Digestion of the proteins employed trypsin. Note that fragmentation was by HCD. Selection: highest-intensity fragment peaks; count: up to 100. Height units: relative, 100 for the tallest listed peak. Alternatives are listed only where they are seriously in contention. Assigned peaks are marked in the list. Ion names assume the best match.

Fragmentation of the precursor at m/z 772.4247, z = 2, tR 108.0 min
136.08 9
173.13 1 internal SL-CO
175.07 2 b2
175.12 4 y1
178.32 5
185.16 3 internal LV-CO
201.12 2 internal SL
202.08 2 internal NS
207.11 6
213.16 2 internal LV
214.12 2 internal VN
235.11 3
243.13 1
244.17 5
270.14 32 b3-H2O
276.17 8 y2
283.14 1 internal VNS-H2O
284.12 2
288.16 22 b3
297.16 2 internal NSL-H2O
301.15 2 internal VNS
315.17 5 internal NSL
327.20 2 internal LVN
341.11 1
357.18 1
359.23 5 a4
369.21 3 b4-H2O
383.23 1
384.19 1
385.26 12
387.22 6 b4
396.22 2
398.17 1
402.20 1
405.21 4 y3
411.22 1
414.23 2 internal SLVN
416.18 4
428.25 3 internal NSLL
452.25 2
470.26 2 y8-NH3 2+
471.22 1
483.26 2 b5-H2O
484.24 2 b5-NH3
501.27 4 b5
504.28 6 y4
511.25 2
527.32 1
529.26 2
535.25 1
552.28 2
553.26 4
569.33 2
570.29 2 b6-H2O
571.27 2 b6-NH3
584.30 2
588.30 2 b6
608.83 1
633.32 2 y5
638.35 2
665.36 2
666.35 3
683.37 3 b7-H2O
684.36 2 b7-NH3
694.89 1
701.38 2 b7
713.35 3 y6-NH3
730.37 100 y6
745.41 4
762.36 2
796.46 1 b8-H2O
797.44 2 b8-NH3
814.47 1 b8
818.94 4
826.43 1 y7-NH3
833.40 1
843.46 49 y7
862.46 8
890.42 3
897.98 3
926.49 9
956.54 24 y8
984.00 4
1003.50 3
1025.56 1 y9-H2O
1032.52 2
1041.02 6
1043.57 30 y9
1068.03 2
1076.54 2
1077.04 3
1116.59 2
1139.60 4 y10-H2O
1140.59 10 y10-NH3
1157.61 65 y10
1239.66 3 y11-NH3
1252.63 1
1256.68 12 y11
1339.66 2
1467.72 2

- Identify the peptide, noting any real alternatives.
  SSLVNSLLPEVETR (90%)

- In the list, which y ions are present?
  y1, y2, y3, y4, y5, y6, y7, y8, y9, y10 and y11.

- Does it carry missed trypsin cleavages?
  No, none.